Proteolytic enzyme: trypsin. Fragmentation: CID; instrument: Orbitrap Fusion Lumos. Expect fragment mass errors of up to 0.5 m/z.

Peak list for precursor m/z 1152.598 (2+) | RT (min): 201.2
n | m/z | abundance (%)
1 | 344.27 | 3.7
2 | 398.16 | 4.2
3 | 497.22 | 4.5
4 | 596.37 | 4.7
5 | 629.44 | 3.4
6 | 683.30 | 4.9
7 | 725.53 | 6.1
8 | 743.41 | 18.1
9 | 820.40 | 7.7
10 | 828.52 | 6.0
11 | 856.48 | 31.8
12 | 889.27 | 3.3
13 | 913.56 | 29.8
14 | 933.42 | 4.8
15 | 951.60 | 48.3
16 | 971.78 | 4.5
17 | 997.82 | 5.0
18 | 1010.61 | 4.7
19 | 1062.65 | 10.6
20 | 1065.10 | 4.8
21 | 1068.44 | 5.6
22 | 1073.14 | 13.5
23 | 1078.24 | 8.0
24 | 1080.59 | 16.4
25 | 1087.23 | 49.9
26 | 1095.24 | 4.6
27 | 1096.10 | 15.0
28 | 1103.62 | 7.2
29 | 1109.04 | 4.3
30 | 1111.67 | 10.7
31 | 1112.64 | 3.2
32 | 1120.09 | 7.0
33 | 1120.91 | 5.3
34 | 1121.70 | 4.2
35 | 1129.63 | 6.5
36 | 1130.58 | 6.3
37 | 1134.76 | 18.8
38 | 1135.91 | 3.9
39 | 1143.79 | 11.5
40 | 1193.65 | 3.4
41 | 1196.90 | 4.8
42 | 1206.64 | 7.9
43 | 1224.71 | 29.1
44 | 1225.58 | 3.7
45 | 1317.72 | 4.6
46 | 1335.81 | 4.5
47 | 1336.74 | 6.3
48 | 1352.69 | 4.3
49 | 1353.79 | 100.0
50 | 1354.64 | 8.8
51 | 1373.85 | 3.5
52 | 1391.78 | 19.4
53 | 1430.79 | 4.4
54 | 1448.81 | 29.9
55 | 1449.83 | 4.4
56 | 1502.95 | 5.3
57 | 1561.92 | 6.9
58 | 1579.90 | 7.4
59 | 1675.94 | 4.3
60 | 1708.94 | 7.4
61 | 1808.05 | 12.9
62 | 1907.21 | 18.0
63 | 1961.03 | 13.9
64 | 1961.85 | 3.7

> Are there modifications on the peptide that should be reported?
Yes: a TMT 6/10/11-plex tag on the N-terminus.

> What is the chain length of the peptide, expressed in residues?
It has 19 residues.

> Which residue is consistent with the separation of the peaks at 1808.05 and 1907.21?
Here the gap is 99.16, a match for valine (V) with its residue mass of 99.07.

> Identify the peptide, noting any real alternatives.
[+229.1629]-NPSTNLGPTLEPEEVVEHL (confidence 0.99)

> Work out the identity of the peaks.
mz,ion
1353.79,b11
1087.23,b18^2
951.60,y8
856.48,b6
1448.81,y13
913.56,b7
1224.71,b10
1391.78,y12
743.41,b5
1907.21,b16
1080.59,y9
1961.03,y18
1808.05,b15
1143.79,precursor-H2O^2
1111.67,b9
1062.65,y9-H2O
1354.64,b11+i
1078.24,b18-H2O^2
1206.64,b10-H2O
1579.90,b13
1708.94,b14
1336.74,b11-NH3
828.52,a6
1010.61,b8
596.37,y5
1335.81,b11-H2O
497.22,y4
1430.79,y13-H2O
1449.83,y13+i
1675.94,y15
398.16,y3
1961.85,y18+i
344.27,b1
1225.58,b10+i
1373.85,y12-H2O
629.44,b4
1193.65,y10
889.27,y16^2
1112.64,b9+i

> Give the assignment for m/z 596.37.
The peak at m/z 596.37 is y5: the last 5 residues (VVEHL), charge 1+.

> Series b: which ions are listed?
b1, b4, b5, b6, b7, b8, b9, b10, b11, b13, b14, b15, b16 and b18.

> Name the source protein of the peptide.
Estradiol 17-beta-dehydrogenase 11 (Hsd17b11, Q6AYS8), residues 228 to 246.